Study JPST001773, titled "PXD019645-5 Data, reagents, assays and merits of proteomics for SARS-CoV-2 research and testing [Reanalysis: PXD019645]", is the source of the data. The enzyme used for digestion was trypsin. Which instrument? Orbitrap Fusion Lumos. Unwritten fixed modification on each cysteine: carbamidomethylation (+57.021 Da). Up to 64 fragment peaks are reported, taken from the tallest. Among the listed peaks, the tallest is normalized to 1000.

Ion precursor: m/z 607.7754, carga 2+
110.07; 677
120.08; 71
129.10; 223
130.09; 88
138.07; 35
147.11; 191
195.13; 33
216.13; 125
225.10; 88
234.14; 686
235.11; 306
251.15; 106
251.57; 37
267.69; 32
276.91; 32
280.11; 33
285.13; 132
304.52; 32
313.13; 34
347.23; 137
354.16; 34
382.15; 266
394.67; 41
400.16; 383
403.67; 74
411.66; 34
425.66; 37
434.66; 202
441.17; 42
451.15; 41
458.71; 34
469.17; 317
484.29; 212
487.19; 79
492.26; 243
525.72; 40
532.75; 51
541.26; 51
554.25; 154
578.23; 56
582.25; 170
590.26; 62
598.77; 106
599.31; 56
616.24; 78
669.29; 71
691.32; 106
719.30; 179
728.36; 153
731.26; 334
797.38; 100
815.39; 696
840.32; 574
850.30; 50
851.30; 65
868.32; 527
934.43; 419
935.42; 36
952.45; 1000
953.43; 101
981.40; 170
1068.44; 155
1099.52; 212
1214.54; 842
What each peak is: [(147.11, "y(1) +K"), (234.14, "y(2) +S"), (347.23, "y(3) +I"), (484.29, "y(4) +H"), (599.31, "y(5) +D"), (728.36, "y(6) +E"), (815.39, "y(7) +S"), (952.45, "y(8) +H"), (1099.52, "y(9) +F"), (400.16, "b(3) +DFH"), (487.19, "b(4) +S"), (616.24, "b(5) +E"), (731.26, "b(6) +D"), (868.32, "b(7) +H"), (434.66, "b(7)++"), (981.40, "b(8) +I"), (1068.44, "b(9) +S"), (129.10, "y(1)-H2O"), (130.09, "y(1)-NH3"), (216.13, "y(2)-H2O"), (797.38, "y(7)-H2O"), (934.43, "y(8)-H2O"), (935.42, "y(8)-NH3"), (541.26, "y(9)-H2O++"), (382.15, "b(3)-H2O"), (850.30, "b(7)-H2O"), (425.66, "b(7)-H2O++"), (525.72, "b(9)-H2O++"), (235.11, "a(2)"), (840.32, "a(7)"), (598.77, "p-H2O++"), (1214.54, "p"), (225.10, "internal HS"), (251.15, "internal HI"), (285.13, "internal FH"), (469.17, "internal HSED"), (110.07, "H immonium"), (120.08, "F immonium")]
Proposed sequence: DFHSEDHISK, probability 0.99
Modified residues: none
Formula: C52H75N15O19
Matched intensity: 84%
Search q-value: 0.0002